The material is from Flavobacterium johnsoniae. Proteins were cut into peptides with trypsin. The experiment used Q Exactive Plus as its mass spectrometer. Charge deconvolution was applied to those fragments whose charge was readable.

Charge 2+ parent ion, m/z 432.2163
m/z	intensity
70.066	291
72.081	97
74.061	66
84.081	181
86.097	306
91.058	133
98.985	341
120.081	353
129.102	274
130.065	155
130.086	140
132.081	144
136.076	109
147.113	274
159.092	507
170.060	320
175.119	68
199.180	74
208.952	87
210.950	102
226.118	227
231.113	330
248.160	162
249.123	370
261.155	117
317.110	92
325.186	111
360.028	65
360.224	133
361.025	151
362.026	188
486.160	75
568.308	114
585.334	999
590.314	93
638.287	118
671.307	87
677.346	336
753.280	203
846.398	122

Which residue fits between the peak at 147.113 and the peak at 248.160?
It works out to 101.047, which fits threonine (T) (residue mass 101.048).

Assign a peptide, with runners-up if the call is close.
{"WSNDLTK": 0.98}

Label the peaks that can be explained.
[(147.113, "y1"), (248.160, "y2"), (590.314, "y5"), (677.346, "y6"), (129.102, "y1-H2O"), (130.086, "y1-NH3"), (486.160, "b4-NH3"), (317.110, "int(SND)"), (74.061, "T immonium"), (84.081, "K-NH3 immonium"), (86.097, "L/I immonium"), (159.092, "W immonium")]

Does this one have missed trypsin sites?
The peptide contains none.

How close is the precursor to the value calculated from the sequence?
Expected m/z 432.2165; deviation -0.5 ppm.

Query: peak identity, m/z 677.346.
Peak at m/z 677.346, assigned y6: the last 6 residues (SNDLTK), charge 1+.

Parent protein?
Trehalose utilisation (SAMN05444388_10434, A0A1M5M3B7), residues 189 to 195.